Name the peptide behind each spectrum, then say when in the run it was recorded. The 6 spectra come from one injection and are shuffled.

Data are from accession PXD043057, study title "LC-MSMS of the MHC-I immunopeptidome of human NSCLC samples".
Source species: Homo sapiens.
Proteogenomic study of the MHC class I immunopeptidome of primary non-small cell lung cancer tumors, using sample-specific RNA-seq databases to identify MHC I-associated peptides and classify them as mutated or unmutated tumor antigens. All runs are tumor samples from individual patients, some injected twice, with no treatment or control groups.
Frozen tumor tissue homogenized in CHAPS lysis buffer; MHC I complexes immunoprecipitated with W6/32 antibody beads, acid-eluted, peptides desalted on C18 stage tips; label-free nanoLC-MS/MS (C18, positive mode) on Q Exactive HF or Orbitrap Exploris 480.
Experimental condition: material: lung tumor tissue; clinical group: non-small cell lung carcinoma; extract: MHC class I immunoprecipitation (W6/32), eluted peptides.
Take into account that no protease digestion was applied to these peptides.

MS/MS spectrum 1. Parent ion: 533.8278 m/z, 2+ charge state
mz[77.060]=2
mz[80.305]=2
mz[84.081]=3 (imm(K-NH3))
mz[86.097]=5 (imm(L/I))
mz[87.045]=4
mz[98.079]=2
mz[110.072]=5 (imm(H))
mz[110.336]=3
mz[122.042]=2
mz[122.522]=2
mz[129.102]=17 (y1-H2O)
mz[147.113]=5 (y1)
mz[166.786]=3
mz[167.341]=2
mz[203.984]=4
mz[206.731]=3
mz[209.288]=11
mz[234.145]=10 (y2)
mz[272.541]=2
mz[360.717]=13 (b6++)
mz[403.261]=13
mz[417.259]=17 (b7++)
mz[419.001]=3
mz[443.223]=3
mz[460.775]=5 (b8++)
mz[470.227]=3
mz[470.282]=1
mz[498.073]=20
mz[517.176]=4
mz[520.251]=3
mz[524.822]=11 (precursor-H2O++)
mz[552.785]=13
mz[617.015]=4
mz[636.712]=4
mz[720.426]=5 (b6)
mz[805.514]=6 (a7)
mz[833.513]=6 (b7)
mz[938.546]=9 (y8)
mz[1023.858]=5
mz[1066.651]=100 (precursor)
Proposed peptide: KRHNALLSK
Estimated confidence: good
Also possible: GRQKIHISK (speculative)
More than one peptide fits the precursor and some of the fragments.
RT (min): 13.2

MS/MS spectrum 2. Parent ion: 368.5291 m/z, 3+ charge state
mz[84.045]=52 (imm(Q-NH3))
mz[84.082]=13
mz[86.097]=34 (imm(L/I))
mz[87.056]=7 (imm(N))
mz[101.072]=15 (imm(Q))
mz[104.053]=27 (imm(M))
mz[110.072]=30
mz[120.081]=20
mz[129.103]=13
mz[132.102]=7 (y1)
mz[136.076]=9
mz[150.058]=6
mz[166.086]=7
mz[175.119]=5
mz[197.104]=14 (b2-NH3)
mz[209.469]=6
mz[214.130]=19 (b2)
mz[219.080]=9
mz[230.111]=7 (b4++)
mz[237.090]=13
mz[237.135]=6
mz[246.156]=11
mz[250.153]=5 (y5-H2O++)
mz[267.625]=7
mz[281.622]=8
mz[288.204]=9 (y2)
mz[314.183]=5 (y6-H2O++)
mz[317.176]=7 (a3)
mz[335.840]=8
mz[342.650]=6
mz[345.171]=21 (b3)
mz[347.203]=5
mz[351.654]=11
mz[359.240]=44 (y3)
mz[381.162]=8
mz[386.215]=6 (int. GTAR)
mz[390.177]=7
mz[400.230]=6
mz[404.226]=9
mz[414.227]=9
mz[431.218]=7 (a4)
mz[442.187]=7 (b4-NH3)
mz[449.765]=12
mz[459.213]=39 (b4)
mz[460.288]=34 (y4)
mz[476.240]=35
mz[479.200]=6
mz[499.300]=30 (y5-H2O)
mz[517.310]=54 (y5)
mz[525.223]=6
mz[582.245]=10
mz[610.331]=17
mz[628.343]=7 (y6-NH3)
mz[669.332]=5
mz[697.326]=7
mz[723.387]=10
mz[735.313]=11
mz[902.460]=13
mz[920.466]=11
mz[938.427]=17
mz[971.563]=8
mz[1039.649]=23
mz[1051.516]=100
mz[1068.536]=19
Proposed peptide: GRMNQGTARL
Estimated confidence: firm
RT (min): 28.0

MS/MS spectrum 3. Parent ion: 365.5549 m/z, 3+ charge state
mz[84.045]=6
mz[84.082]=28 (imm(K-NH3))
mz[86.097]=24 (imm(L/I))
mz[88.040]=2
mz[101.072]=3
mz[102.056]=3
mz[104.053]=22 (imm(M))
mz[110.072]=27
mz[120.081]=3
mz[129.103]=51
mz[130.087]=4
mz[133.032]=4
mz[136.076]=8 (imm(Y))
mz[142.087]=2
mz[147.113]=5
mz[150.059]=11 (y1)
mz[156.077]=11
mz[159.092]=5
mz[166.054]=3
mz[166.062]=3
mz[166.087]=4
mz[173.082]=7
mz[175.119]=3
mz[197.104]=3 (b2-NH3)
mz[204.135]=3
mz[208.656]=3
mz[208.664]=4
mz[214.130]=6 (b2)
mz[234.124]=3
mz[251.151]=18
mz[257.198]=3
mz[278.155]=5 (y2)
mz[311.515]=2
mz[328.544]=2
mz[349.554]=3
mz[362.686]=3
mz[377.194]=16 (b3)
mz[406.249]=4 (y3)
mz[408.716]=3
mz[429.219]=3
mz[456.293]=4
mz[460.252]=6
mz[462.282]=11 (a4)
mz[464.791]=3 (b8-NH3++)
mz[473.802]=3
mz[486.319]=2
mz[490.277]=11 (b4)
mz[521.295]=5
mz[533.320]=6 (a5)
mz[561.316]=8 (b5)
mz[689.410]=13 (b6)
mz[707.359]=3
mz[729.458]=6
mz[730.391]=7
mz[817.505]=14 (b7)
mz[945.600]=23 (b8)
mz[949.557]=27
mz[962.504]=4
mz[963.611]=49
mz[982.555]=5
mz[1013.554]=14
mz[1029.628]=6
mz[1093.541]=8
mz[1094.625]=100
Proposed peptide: GRYLAKKKM
Estimated confidence: firm
RT (min): 12.0

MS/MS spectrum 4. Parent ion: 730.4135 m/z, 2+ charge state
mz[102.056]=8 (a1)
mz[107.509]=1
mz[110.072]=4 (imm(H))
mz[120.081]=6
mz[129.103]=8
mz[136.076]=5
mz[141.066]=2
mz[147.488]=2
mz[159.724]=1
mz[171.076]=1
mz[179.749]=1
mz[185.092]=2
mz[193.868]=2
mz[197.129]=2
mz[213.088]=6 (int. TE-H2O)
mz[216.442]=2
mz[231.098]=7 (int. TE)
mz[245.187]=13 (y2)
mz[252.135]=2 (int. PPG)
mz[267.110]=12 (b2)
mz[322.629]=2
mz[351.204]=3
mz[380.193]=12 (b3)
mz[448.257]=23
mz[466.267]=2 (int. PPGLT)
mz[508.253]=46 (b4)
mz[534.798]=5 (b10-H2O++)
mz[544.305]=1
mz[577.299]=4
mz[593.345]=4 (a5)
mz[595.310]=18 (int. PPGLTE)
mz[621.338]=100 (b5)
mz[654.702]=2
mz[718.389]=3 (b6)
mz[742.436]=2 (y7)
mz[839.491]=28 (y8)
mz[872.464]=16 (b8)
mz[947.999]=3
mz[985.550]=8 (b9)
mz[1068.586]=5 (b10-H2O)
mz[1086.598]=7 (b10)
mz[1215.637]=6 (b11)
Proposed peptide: (+42.01)-SHIQIPPGLTELL
Estimated confidence: firm
RT (min): 111.9

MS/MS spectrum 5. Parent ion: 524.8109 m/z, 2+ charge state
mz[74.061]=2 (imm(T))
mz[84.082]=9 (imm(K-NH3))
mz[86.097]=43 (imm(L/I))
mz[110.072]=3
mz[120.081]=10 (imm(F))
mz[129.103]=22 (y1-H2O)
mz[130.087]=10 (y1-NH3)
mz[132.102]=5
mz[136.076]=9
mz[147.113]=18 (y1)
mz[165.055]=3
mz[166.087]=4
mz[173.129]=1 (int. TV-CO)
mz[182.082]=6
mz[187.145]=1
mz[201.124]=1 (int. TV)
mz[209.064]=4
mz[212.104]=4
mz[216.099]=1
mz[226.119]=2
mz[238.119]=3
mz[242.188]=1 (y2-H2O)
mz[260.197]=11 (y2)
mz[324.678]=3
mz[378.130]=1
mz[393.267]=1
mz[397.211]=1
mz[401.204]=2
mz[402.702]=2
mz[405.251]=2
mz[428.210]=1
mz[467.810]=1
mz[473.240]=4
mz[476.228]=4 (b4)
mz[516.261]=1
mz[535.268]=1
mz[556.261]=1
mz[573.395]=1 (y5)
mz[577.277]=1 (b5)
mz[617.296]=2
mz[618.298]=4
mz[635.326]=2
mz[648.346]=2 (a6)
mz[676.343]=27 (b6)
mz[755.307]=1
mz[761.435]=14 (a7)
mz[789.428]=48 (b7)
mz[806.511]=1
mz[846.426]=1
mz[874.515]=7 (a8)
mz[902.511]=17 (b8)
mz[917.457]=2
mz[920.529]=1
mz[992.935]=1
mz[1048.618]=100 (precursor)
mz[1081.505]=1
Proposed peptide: FRGDTVLLK
Estimated confidence: firm
RT (min): 51.2

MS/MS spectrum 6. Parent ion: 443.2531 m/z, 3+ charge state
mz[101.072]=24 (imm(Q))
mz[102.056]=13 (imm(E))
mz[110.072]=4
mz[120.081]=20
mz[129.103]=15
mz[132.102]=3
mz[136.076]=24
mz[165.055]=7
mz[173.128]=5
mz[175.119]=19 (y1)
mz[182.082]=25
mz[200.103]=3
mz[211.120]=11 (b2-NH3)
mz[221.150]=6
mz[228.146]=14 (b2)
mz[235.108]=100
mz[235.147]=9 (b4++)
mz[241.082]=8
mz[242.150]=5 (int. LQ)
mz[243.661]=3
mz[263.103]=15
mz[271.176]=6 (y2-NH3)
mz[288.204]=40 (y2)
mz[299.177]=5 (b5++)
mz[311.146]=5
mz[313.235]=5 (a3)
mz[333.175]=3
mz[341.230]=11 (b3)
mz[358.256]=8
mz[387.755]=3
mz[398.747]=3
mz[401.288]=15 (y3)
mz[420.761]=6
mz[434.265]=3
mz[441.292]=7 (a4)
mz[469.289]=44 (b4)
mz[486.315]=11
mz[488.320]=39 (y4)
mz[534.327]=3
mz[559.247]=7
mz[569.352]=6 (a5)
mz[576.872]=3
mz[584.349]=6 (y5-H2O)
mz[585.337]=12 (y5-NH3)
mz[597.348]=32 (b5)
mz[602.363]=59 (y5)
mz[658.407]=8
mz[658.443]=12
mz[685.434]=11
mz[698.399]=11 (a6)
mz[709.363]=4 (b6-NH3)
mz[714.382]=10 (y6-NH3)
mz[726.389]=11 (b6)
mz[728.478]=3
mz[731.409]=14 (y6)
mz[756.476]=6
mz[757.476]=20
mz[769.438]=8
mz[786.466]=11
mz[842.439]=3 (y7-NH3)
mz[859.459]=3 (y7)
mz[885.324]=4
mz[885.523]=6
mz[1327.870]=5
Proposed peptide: ARLQQENSILR
Estimated confidence: firm
RT (min): 42.6